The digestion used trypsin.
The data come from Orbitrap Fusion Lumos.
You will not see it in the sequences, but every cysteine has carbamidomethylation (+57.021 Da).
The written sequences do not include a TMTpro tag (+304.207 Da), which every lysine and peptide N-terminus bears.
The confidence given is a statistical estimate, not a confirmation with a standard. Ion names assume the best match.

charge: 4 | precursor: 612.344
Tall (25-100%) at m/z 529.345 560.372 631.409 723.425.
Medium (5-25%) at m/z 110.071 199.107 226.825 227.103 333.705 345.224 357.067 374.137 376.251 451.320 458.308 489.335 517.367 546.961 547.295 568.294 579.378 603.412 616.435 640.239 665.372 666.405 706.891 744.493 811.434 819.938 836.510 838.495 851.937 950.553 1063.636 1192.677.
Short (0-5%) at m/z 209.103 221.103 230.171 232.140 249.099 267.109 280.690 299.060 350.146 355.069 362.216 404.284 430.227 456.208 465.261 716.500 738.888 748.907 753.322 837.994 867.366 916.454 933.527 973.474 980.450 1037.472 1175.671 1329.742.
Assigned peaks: y2 +GR at 232.140; y3 +I at 345.224; y4 +I at 458.308; y5 +A at 529.345; y6 +H at 666.405; y6++ at 333.705; y7 +G at 723.425; y7++ at 362.216; y8 +I at 836.510; y9 +N at 950.553; y10 +L at 1063.636; y11 +E at 1192.677; y12 +H at 1329.742; y12++ at 665.372; y13++ +M(+15.99) at 738.888; y15++ +PE at 851.937; y15+++ at 568.294; b1 +A at 376.251; b2 +I at 489.335; b3 +A at 560.372; b4 +A at 631.409; b5 +I at 744.493; b11++ at 748.907; y9-NH3 at 933.527; y13-CH4SO++ at 706.891; y15-CH4SO++ at 819.938; a4 at 603.412; a5 at 716.500; internal PE-CO at 199.107; internal HA at 209.103; internal PE at 227.103; internal HE-H2O at 249.099; internal HE at 267.109; internal PEM(+15.99) at 374.137; internal PEM(+15.99)HE at 640.239; internal PEM(+15.99)HEL at 753.322; immonium H at 110.071
Top candidate: AIAAIPEM(+15.99)HELNIGHAIIGR
Match confidence: 65%
Runners-up: AIAALPEM(+15.99)HELNIGHAIIGR (confidence 35%)
The sequence fits with Ile and with Leu.